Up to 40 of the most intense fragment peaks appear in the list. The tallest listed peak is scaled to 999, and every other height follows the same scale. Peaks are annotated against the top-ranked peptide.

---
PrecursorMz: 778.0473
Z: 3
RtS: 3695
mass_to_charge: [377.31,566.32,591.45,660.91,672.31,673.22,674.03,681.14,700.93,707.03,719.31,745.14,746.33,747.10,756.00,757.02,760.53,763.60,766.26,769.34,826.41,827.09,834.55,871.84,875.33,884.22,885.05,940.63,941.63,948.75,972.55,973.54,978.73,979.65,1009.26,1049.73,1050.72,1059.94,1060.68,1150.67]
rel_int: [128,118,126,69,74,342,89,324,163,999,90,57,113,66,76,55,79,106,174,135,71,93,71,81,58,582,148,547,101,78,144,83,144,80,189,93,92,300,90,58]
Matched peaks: y3 +TTR 377.31; y5 +VD 591.45; y6 +K 719.31; y7 +D 834.55; y8 +N 948.75; y9 +T 1049.73; y10 +T 1150.67; y12^2+ +PL 681.14; y13^2+ +M 746.33; y14^2+ +C(cam) 826.41; y15^2+ +D 884.22; y16^2+ +I 940.63; y17^2+ +H 1009.26; y17^3+ 673.22; y18^2+ +T 1059.94; y18^3+ 707.03; b5 566.32; b8 +DC(cam)M 972.55; b15^2+ 871.84; b17^2+ +VD 978.73; b8 13C 973.54
Match: TITHIDC(cam)MPLTTNDKVDTTR
Confidence: 99%
Could also be: none
Modifications: carbamidomethylation on C7
Monoisotopic mass: 2331.1199 Da
Precursor error: +0.1 ppm
Matched intensity: 72%
Backbone bonds with an ion: 14 of 19
Protein match: Putative long chain fatty acid-CoA ligase VraA (NWMN_0123, A0A0H3K687)
Measured neutral mass: 2331.120 Da
Order taken from the database: T1-I2, P9-L10, V16-D17, T18-R20

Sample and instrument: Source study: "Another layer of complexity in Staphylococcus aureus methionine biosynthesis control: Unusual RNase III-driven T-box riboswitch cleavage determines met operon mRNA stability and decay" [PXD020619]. Organism: Staphylococcus aureus subsp. aureus str. Newman. The proteins were cleaved with trypsin. Fragmentation by CID. Fragment tolerance: 0.5 m/z.